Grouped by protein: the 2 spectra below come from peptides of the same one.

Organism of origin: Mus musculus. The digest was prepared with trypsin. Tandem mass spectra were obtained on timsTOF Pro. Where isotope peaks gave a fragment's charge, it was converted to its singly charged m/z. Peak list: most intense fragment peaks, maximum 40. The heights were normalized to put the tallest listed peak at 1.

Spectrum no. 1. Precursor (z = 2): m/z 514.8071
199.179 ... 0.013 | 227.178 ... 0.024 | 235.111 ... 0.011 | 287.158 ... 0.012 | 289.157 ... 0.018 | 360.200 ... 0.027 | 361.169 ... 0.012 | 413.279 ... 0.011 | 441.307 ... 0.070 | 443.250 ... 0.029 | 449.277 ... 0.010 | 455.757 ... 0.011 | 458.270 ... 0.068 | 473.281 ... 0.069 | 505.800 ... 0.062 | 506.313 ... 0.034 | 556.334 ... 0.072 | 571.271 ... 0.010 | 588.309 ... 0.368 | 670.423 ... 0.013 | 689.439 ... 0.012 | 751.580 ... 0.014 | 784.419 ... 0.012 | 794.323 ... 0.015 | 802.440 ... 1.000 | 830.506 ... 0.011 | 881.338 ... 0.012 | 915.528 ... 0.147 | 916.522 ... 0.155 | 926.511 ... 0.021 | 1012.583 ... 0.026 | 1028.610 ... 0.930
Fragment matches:
289.157,y2 +NR
360.200,y3 +A
473.281,y4 +I
588.309,y5 +D
802.440,y6 +K[hydroxyisobutyryl]
915.528,y7 +L
458.270,y7²⁺
227.178,b2 +IL
441.307,b3 +K[hydroxyisobutyryl]
556.334,b4 +D
784.419,y6-H2O
199.179,a2
505.800,parent-H2O²⁺
1028.610,parent
443.250,int. LK[hydroxyisobutyryl]D
ID: ILK[hydroxyisobutyryl]DIANR
Match confidence: very likely, 90%

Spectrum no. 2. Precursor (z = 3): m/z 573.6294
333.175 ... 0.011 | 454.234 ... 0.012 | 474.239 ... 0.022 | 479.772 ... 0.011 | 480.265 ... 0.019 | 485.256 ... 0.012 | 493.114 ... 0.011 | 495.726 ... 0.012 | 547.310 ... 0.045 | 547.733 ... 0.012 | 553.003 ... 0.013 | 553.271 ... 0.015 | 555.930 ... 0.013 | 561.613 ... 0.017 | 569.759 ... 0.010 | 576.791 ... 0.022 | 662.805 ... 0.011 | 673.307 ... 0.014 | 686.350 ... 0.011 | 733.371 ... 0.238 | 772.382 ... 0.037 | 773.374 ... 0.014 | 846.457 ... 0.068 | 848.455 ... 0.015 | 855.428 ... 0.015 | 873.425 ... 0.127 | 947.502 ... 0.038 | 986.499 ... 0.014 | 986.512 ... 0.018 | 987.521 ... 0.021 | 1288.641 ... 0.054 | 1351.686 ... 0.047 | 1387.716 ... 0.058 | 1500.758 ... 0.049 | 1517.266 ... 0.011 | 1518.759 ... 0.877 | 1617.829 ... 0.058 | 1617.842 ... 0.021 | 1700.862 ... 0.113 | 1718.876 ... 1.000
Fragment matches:
333.175,y3 +GEK
547.310,y4 +K[hydroxyisobutyryl]
733.371,y6 +GE
846.457,y7 +L
947.502,y8 +T
1288.641,y11 +HGF
1387.716,y12 +V
1518.759,y13 +M
1617.829,y14 +V
772.382,b7
873.425,b8 +T
986.512,b9 +L
1500.758,y13-H2O
1718.876,parent
987.521,b9+i
ID: TVMVHGFTLGEK[hydroxyisobutyryl]GEK
Match confidence: very likely, 90%

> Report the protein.
Isoleucine--tRNA ligase, mitochondrial (Iars2, Q8BIJ6).

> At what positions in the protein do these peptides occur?
ILKDIANR (131-138), TVMVHGFTLGEKGEK (650-664).

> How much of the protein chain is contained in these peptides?
Coverage: 23 of 1012 residues, 2%.